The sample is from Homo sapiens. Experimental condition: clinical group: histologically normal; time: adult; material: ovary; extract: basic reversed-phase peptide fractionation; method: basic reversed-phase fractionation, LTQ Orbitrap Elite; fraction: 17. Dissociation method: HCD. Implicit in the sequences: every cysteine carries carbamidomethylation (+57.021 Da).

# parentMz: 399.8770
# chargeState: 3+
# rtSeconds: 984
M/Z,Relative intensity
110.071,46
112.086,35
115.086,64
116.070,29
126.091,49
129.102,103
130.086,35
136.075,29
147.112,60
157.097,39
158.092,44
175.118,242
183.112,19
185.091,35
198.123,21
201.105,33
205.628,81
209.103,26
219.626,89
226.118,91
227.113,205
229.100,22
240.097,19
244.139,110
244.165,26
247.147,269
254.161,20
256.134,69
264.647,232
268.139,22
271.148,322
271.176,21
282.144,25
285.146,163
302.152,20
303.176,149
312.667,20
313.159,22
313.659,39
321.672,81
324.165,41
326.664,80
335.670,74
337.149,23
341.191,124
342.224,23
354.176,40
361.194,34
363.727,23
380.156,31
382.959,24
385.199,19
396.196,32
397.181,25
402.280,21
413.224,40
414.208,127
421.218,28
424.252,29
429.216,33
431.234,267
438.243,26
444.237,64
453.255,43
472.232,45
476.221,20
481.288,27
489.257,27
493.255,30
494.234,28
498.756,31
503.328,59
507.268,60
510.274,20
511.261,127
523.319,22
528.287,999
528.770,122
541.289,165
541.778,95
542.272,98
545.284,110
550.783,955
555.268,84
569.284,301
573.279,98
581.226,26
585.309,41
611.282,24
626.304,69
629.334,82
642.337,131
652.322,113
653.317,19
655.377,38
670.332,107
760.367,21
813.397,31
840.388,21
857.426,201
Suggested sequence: PSRPMTPQQR
P(correct): 99%
Modified residues: none | Theoretical neutral mass: 1196.6084 Da | Precursor mass error: +0.6 ppm | Backbone bonds with an ion: 9 of 9
Matched peaks: 112.086 immonium R-NH3 | 157.097 a2 | 158.092 y1-NH3 | 175.118 y1 | 185.091 b2 | 198.123 internal-PQ-CO | 201.105 internal-PM-CO | 219.626 b4^2 | 226.118 internal-PQ | 229.100 internal-PM | 244.139 internal-SR | 254.161 internal-RP | 256.134 y4-NH3^2 | 264.647 y4^2 | 285.146 b5^2 | 303.176 y2 | 324.165 b3-NH3 | 326.664 b6-H2O^2 | 335.670 b6^2 | 341.191 b3 | 354.176 internal-PQQ | 385.199 internal-RPM | 413.224 y3-H2O | 414.208 y3-NH3 | 421.218 b4-NH3 | 429.216 y7^2 | 431.234 y3 | 438.243 b4 | 472.232 internal-SRPM | 498.756 y8-NH3^2 | 507.268 y8^2 | 510.274 y4-H2O | 511.261 y4-NH3 | 528.287 y4 | 541.289 a5 | 541.778 y9-H2O^2 | 542.272 y9-NH3^2 | 550.783 y9^2 | 569.284 b5 | 629.334 y5 | 642.337 a6 | 652.322 b6-H2O | 670.332 b6 | 760.367 y6 | 857.426 y7